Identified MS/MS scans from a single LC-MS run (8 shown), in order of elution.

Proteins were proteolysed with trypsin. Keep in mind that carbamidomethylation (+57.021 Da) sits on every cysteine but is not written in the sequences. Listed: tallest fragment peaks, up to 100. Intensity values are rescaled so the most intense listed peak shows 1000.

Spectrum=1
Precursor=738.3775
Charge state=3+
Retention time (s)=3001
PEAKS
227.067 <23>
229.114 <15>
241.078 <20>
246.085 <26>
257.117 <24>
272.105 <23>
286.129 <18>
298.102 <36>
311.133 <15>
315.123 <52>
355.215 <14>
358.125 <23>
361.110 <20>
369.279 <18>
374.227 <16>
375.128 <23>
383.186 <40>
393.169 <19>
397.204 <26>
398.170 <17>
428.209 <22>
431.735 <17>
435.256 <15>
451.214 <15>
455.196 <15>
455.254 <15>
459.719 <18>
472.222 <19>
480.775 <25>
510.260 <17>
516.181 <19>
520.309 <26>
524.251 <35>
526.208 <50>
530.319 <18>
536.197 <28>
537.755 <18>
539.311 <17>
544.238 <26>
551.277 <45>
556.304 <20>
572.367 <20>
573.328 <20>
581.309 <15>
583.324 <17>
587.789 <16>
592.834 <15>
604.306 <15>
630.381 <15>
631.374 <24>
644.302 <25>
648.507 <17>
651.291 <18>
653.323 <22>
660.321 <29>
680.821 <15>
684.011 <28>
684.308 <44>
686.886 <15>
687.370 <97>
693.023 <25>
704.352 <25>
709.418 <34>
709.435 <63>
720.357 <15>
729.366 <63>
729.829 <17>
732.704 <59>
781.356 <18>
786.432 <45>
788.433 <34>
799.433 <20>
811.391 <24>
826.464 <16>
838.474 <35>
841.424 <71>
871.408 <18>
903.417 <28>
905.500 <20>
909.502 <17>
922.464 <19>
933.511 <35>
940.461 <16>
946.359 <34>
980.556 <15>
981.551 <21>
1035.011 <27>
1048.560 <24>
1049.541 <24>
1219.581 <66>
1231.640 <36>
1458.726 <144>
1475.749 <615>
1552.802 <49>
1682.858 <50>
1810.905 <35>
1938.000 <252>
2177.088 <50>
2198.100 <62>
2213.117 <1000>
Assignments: 355.215 -> y7 2+, 455.254 -> y9 2+, 472.222 -> b8-NH3 2+, 524.251 -> b9 2+, 572.367 -> y6, 644.302 -> b5-NH3, 709.435 -> y7, 732.704 -> p-NH3 3+, 838.474 -> y8, 841.424 -> y16 2+, 909.502 -> y9, 940.461 -> b17-NH3 2+, 980.556 -> y10, 1552.802 -> y15, 1938.000 -> y18, 2213.117 -> p
Putative peptide: FQKQEGELSWAAEHVVGVAK, 0.90

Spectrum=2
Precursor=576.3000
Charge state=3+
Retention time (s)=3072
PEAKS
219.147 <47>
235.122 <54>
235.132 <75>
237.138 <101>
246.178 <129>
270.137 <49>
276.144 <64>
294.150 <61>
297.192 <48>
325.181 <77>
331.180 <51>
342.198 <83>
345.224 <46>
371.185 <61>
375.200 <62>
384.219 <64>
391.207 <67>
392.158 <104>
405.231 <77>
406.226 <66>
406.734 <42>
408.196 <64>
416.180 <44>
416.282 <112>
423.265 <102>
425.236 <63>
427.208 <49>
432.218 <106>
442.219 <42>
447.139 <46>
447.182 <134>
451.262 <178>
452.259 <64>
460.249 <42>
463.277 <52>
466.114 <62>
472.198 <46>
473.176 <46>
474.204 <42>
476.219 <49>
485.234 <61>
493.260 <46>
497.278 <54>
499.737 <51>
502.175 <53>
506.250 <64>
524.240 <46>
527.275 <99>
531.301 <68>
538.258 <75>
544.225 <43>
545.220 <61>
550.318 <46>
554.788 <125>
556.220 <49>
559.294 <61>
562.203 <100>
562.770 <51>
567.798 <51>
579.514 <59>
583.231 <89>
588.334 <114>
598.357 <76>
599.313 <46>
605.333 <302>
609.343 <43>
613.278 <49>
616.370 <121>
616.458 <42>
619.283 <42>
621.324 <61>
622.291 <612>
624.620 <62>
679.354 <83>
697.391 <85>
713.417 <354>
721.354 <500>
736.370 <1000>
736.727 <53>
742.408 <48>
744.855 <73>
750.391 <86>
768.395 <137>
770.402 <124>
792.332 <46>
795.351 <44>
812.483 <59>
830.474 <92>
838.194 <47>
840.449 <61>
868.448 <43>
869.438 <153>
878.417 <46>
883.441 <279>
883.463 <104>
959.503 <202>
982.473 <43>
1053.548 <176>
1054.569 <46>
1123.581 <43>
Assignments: 246.178 -> y2, 406.734 -> y8-H2O 2+, 416.282 -> y4, 423.265 -> a4, 451.262 -> b4, 598.357 -> y6-H2O, 605.333 -> b6, 616.370 -> y6, 750.391 -> b7-H2O, 768.395 -> b7, 959.503 -> y9
Putative peptide: HVTIPGYEDVEAGIVK, 0.99

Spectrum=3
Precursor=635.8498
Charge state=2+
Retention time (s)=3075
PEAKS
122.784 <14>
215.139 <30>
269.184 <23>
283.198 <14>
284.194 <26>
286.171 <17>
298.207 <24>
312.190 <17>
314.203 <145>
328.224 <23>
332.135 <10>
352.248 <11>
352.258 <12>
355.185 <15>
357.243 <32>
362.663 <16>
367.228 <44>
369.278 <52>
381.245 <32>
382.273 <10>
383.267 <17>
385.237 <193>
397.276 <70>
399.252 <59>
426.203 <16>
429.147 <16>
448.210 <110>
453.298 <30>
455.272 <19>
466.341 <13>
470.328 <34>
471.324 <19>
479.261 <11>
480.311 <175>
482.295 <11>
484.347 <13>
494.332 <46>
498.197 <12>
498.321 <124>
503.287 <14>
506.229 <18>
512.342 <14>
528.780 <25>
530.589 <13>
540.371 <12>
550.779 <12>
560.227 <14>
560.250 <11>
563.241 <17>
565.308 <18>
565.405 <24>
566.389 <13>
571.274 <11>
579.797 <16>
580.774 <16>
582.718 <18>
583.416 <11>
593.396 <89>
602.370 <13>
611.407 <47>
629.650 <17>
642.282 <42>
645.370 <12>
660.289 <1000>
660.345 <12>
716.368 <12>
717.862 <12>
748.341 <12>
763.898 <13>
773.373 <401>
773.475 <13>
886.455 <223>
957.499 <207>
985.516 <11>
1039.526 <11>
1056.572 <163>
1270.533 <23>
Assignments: 215.139 -> b2, 284.194 -> int(IVA), 314.203 -> b3, 367.228 -> b4-H2O, 385.237 -> b4, 397.276 -> int(IVAL), 448.210 -> y4, 470.328 -> a5, 479.261 -> y9 2+, 480.311 -> b5-H2O, 498.321 -> b5, 528.780 -> y10 2+, 563.241 -> y5, 583.416 -> a6, 593.396 -> b6-H2O, 611.407 -> b6, 642.282 -> y6-H2O, 660.289 -> y6, 773.373 -> y7, 886.455 -> y8, 957.499 -> y9, 1039.526 -> y10-NH3, 1056.572 -> y10
Putative peptide: TIVALLPDTGDR, 0.99

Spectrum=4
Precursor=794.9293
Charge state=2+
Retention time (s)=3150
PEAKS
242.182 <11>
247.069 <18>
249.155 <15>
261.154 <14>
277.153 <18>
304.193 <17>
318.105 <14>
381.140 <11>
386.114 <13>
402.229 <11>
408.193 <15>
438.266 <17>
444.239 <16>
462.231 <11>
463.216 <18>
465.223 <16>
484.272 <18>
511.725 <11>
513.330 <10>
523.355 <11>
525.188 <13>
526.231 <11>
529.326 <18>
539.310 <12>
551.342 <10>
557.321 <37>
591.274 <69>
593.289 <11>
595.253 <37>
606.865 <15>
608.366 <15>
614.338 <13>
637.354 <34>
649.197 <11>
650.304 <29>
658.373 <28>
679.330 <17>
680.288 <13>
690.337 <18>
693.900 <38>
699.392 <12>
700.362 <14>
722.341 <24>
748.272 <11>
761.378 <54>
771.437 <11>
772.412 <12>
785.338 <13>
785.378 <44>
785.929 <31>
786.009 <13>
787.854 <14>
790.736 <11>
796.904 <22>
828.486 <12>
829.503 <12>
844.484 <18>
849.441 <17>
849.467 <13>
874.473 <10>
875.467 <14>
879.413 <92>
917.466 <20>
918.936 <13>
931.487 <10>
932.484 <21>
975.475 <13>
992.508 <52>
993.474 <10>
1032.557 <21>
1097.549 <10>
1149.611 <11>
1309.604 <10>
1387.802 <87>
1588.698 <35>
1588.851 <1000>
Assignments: 444.239 -> b4, 529.326 -> a5, 539.310 -> b5-H2O, 557.321 -> b5, 591.274 -> y5, 637.354 -> y12 2+, 658.373 -> b6, 693.900 -> y13 2+, 761.378 -> y7, 785.929 -> p-H2O 2+, 828.486 -> b8, 874.473 -> y8, 931.487 -> y9, 1032.557 -> y10, 1588.851 -> p
Putative peptide: SDIKLTGLGLPSEMK, 0.90
Further peaks fit a co-eluting peptide: YIMDAISAAGYEPGK [z=2] - 277.153 -> b2, 408.193 -> b3, 593.289 -> y5, 879.413 -> y9, 1309.604 -> y13

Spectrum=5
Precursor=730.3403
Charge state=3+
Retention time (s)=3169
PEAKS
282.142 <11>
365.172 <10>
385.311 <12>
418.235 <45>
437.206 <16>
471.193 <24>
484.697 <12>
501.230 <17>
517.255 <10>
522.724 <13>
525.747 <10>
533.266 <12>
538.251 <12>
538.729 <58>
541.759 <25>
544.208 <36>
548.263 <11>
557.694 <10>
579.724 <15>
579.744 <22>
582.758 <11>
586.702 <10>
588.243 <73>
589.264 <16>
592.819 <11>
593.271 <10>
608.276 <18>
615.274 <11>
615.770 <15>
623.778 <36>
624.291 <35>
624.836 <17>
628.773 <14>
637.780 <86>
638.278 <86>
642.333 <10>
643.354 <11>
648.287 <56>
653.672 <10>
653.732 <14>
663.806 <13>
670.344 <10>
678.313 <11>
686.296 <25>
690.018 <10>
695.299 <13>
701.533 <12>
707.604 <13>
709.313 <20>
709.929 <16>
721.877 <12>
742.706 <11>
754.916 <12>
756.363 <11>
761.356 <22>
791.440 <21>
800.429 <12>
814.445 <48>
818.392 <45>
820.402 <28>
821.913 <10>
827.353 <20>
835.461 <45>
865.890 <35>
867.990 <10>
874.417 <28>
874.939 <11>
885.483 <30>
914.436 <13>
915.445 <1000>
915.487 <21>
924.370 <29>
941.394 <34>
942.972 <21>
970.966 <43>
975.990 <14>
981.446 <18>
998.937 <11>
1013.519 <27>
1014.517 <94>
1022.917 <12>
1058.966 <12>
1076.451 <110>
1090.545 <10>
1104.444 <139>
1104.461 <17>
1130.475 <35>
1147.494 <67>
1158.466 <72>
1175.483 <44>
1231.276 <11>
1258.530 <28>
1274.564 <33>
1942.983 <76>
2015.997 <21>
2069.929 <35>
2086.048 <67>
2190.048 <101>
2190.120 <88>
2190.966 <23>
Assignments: 418.235 -> y4, 471.193 -> b8 2+, 533.266 -> y5, 544.208 -> b9-NH3 2+, 579.744 -> b10-NH3 2+, 588.243 -> b10 2+, 628.773 -> b11-H2O 2+, 637.780 -> b11 2+, 638.278 -> b11 2+ isotope, 648.287 -> y6, 686.296 -> b12 2+, 695.299 -> b5-H2O, 818.392 -> y8, 820.402 -> y16 2+, 827.353 -> b6, 915.445 -> y9, 924.370 -> b8-NH3, 941.394 -> b8, 998.937 -> b19-H2O 2+, 1014.517 -> y10, 1076.451 -> a9, 1104.461 -> b9, 1147.494 -> a10, 1158.466 -> b10-NH3, 1175.483 -> b10, 1274.564 -> b11
Putative peptide: MRDFYNGGYAVPGLDDTAAR, 0.99

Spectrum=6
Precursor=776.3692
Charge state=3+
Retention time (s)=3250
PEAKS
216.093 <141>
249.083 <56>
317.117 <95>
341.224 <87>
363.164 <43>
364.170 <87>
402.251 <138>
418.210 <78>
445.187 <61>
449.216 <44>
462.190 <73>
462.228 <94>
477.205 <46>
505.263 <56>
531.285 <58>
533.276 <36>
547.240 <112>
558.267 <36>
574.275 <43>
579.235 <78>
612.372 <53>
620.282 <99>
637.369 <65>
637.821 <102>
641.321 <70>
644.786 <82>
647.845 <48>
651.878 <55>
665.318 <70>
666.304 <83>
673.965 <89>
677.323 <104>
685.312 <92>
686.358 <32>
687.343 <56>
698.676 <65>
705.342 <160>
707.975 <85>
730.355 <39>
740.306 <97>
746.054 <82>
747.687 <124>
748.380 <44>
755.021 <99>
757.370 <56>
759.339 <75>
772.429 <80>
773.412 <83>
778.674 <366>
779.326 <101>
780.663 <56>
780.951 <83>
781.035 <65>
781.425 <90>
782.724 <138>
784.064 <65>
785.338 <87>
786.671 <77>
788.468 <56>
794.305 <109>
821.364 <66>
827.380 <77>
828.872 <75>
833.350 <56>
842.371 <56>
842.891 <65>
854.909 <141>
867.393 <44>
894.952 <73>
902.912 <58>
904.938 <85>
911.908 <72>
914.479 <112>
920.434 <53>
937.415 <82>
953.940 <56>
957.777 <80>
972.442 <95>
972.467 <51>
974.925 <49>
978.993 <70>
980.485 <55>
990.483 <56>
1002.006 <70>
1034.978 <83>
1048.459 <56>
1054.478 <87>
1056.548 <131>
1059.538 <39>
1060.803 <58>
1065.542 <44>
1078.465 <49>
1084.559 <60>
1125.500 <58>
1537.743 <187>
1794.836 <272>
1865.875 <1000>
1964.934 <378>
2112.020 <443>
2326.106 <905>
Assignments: 363.164 -> b3, 402.251 -> y4, 462.228 -> b4, 531.285 -> y5, 533.276 -> b5, 637.821 -> y11 2+, 677.323 -> b7, 772.429 -> y7, 842.371 -> b15 2+, 920.434 -> b9-H2O, 1794.836 -> y16, 1865.875 -> y17, 1964.934 -> y18, 2112.020 -> y19
Putative peptide: SQFVASGNFDKVDCQIEGLGR, 0.99

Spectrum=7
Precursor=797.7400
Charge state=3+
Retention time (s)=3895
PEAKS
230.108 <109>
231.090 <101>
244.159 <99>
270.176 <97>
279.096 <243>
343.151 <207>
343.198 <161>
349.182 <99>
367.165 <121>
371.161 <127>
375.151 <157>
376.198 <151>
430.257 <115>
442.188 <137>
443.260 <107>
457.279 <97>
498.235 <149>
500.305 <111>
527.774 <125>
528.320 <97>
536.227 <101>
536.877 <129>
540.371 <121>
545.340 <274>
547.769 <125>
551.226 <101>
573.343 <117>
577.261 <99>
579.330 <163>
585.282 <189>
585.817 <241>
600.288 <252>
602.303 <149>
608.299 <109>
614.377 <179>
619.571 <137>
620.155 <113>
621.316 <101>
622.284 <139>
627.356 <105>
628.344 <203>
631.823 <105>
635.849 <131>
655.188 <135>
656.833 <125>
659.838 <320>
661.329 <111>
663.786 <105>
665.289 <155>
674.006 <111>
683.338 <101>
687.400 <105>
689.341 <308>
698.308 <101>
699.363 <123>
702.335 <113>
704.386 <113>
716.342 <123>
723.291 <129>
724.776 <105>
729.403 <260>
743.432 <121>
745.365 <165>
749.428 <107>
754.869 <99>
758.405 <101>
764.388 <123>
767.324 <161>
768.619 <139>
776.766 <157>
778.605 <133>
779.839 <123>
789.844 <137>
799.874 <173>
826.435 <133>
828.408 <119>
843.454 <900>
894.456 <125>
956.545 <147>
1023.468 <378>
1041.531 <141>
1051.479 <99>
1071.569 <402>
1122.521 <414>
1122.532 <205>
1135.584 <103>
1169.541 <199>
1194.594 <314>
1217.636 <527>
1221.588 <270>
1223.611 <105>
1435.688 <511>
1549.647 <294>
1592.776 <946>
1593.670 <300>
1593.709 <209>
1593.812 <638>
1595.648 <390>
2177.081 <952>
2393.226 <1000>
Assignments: 244.159 -> y2, 375.151 -> int(TSEG), 430.257 -> y4, 527.774 -> y10-NH3 2+, 585.817 -> y11 2+, 602.303 -> b11-H2O 2+, 614.377 -> y6, 729.403 -> y7, 826.435 -> y8-NH3, 843.454 -> y8, 956.545 -> y9, 1023.468 -> b9, 1071.569 -> y10, 1122.532 -> b10, 1221.588 -> b11, 1435.688 -> b13, 2177.081 -> y20
Putative peptide: ITSEGYDKEVVVDINDLASVPK, 0.90

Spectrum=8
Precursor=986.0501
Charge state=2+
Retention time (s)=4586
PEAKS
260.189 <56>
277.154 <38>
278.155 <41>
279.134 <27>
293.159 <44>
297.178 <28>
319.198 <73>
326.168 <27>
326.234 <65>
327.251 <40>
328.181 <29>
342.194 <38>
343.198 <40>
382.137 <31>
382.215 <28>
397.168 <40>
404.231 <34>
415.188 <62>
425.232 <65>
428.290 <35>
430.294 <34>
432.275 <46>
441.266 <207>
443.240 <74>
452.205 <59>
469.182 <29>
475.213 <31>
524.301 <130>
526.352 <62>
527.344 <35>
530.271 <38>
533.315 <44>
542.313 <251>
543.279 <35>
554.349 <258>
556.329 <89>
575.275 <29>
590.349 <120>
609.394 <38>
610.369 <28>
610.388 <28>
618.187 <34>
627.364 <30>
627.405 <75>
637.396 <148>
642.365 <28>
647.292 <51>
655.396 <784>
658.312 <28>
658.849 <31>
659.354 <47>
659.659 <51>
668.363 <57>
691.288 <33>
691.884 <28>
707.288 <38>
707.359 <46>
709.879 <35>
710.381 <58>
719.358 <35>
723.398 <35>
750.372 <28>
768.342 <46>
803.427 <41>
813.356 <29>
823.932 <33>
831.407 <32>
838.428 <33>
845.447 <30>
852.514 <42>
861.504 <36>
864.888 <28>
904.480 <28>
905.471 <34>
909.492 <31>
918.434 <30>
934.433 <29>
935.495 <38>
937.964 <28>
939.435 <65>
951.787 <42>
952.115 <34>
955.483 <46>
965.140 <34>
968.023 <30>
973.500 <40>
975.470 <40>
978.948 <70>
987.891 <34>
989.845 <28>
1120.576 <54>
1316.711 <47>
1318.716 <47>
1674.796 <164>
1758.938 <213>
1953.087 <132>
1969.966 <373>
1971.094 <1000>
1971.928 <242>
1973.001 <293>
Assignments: 319.198 -> y3, 432.275 -> y4, 441.266 -> b4, 526.352 -> a5, 533.315 -> y5, 554.349 -> b5, 590.349 -> y6, 627.405 -> a6, 637.396 -> b6-H2O, 655.396 -> b6, 658.849 -> y14 2+, 659.354 -> y14 2+ isotope, 861.504 -> y9, 1120.576 -> y12, 1316.711 -> y14, 1758.938 -> y18, 1971.094 -> p
Putative peptide: LVLDLTPVDGSGLTGTLTAK, 0.90